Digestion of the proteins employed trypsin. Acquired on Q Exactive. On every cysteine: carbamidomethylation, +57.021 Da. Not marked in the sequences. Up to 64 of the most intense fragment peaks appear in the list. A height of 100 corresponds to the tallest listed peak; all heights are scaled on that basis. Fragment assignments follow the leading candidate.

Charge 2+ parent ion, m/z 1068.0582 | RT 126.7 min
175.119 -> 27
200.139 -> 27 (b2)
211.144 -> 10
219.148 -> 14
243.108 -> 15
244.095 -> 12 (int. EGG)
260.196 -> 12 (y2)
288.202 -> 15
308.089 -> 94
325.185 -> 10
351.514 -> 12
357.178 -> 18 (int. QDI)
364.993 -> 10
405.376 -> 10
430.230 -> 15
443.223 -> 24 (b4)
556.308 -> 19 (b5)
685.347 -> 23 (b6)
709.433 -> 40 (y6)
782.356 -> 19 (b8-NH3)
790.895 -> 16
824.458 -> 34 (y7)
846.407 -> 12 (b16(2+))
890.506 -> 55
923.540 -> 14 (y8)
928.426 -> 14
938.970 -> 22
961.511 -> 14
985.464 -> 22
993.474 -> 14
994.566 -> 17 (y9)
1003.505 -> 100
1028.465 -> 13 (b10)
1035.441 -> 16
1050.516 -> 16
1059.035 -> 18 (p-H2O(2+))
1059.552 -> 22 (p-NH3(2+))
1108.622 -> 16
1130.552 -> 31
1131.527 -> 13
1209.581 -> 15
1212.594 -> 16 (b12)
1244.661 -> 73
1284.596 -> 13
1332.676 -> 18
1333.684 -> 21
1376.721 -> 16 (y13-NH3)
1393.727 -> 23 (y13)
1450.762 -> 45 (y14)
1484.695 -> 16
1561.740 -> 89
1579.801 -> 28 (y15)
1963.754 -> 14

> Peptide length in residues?
Its length is 20 residues.

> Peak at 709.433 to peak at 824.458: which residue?
The residue matching the gap of 115.025 is aspartate (D), residue mass 115.027.

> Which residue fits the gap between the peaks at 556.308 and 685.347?
The residue matching the gap of 129.039 is glutamate (E), residue mass 129.043.

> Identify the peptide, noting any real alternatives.
AKQDIEGGNDIAVDHQALLK (prob. 99%)